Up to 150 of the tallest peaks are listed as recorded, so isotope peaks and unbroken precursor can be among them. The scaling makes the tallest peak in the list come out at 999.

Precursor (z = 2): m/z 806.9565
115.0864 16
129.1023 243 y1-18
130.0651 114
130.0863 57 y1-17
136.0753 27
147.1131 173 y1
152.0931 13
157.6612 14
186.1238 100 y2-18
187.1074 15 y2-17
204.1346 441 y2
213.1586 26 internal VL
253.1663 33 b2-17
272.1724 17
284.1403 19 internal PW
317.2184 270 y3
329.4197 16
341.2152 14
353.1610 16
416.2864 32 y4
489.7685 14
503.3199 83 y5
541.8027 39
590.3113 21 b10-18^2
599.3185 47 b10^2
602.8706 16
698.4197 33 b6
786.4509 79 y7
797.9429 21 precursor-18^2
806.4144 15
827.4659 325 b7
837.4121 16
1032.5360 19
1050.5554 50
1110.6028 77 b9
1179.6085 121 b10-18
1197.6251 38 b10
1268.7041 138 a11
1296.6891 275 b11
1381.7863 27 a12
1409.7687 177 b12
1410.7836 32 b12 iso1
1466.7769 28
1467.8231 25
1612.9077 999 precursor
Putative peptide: LRVLSEEPWSVLGK, firm, 99%
Mods: none | Molecular formula: C74H121N19O21 | Matched intensity: 89% | Cleavages seen: 7 of 13 | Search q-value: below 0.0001 | Protein match: Uncharacterized protein (NVIE_010770, A0A060HF91) | Measured neutral mass: 1611.898 Da

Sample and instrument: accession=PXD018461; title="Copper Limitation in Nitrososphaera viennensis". The sample analysed here came from Nitrososphaera viennensis EN76. Sample details: strain: EN76; material: cells; treatment: copper limitation (TETA chelator); time: 13 days; extract: TRIzol protein extract. Digest: trypsin. The instrument in this experiment was Q Exactive Plus. Fragment m/z values are singly charged equivalents where a charge could be assigned, and as recorded otherwise.